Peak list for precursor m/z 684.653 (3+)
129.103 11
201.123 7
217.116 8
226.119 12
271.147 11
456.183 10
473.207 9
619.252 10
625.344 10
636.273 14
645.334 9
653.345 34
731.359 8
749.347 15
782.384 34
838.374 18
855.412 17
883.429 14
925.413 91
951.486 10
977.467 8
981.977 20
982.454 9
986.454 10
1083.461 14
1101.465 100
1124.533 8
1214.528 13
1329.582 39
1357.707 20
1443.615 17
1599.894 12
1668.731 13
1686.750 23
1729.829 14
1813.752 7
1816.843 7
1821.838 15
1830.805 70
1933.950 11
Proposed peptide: TTRFFETCDLDNDKYIA
Chance of being right: 99%
Chemical formula: C90H134N22O31S
Theoretical neutral mass: 2050.9306 Da
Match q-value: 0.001
Protein: SPARC (SPARC, P09486)
Location: 266-282
Species: Homo sapiens
Observed mass: 2050.937 Da
Residues the ladder does not order: T1-F5, D13-K14, I16-A17
Marked peaks: 1101.465: b9 | 925.413: b15(2+) | 1329.582: b11 | 653.345: b5 | 782.384: b6 | 1686.750: b14 | 838.374: y14-H2O(2+) | 1443.615: b12 | 883.429: b7 | 1083.461: b9-H2O | 1668.731: b14-H2O | 1214.528: b10 | 986.454: b8 | 951.486: y8 | 625.344: a5

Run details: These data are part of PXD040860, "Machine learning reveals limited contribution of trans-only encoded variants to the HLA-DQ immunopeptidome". The sample was sourced from Homo sapiens. Sample conditions: run type: fraction series; strain: IHW09093; material: HLA-homozygous B lymphoblastoid cells; medium: RPMI with 15% fetal bovine serum and sodium pyruvate; extract: HLA-DQ-bound peptides (SPVL3 antibody affinity eluate); fraction: RP-HPLC fraction 23. Enzyme field: none; sample not digested. The instrument in this experiment was TripleTOF 5600.